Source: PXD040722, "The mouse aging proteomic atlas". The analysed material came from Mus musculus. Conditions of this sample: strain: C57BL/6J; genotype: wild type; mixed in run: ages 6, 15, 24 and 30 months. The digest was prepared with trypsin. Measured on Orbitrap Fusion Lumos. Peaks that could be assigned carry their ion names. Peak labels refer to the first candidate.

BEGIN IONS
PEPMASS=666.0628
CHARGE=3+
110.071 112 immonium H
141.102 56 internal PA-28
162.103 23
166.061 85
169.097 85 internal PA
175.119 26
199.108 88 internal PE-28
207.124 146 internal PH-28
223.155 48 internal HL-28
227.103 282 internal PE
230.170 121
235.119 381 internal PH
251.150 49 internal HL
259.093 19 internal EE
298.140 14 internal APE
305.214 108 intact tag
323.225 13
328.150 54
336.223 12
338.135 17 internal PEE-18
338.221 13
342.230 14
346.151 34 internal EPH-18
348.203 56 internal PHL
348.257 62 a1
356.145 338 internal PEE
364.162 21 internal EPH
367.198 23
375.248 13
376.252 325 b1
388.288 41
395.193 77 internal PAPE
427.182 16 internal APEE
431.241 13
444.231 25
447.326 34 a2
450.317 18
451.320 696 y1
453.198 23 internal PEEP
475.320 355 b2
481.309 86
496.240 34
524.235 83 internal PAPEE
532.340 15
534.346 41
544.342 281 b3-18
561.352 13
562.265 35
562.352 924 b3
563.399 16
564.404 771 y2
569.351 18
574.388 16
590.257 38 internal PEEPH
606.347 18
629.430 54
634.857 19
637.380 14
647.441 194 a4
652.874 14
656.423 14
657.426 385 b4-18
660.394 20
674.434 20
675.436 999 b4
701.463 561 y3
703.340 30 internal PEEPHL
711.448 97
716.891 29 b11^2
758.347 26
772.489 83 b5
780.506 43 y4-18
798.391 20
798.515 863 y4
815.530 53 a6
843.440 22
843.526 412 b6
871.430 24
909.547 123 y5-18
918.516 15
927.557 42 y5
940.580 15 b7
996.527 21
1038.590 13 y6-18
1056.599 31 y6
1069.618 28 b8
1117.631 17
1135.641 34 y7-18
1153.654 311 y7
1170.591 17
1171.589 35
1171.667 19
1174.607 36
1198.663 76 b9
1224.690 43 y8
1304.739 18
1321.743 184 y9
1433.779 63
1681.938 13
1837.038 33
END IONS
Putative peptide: [TMTpro]-AVSIPAPEEPHLK[TMTpro]
Confidence: 99%
Molecular formula: C79[13C]14H152N18[15N]4O25
Monoisotopic mass: 1995.1650 Da
Precursor mass error: +0.8 ppm
Intensity explained: 88%
Cleavages seen: 12 of 12
Protein match: Amino acid transporter heavy chain SLC3A1 (Slc3a1, Q91WV7)
Precursor neutral mass: 1995.167 Da
Peptide ends: one end was not made by the enzyme
Order not shown by the fragments: none